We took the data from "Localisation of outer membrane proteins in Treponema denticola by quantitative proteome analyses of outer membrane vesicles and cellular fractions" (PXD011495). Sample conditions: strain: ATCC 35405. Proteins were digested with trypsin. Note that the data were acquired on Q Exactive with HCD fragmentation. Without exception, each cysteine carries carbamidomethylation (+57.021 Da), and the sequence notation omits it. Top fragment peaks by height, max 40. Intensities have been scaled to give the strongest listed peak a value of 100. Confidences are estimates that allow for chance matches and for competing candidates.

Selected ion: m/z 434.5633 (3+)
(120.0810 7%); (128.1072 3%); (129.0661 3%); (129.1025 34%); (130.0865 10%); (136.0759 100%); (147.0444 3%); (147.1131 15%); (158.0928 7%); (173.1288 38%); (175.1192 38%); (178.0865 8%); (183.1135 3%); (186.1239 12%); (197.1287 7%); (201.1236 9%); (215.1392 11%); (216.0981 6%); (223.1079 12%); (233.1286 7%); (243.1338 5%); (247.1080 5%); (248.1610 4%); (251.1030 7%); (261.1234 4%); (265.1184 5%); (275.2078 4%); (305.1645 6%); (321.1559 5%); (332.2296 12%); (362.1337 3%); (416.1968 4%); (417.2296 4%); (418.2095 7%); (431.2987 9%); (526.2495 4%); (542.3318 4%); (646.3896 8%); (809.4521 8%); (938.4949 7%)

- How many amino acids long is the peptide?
  A total of 11 residues.

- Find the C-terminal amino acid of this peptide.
  K (lysine).

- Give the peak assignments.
  147.1131	y1 +K
275.2078	y2 +K
332.2296	y3 +G
431.2987	y4 +V
646.3896	y6 +SQ
809.4521	y7 +Y
938.4949	y8 +E
251.1030	b2 +YS
129.1025	y1-H2O
130.0865	y1-NH3
542.3318	y5-NH3
223.1079	a2
173.1288	internal SI-CO
183.1135	internal SI-H2O
186.1239	internal GK
201.1236	internal SI
215.1392	internal IE-CO
216.0981	internal SQ
243.1338	internal IE
136.0759	imm Y

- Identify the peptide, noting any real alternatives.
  {"YSIEYSQVGKK": "99%"}

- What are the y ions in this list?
  y1, y2, y3, y4, y6, y7 and y8.

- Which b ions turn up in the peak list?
  b2.

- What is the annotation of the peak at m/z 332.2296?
  m/z: 332.2296 | Ion: y3 | Description: the last 3 residues (GKK), charge 1+